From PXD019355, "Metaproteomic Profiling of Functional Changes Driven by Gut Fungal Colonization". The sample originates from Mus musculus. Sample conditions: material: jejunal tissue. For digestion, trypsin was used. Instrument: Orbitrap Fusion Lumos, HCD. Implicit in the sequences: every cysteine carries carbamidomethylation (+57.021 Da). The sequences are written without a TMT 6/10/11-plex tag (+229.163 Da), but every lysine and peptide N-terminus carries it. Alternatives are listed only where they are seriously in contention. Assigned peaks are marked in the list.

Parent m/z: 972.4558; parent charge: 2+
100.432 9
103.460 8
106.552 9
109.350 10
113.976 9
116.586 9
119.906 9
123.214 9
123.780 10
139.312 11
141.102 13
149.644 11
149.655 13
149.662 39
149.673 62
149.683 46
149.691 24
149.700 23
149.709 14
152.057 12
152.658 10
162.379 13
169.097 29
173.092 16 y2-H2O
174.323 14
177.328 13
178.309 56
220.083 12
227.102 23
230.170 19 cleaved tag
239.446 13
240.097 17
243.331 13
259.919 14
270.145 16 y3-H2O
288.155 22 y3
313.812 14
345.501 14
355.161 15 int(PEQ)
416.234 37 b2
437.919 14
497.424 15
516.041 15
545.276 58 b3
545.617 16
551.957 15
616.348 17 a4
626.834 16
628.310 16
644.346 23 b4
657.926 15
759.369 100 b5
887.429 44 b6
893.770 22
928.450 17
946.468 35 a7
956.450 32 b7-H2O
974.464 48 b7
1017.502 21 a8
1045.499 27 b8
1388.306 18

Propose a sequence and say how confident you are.
GEEVDQSAPEQEQPAT (prob. 99%)

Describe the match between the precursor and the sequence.
m/z calculated: 972.4552. Resulting error: +0.6 ppm.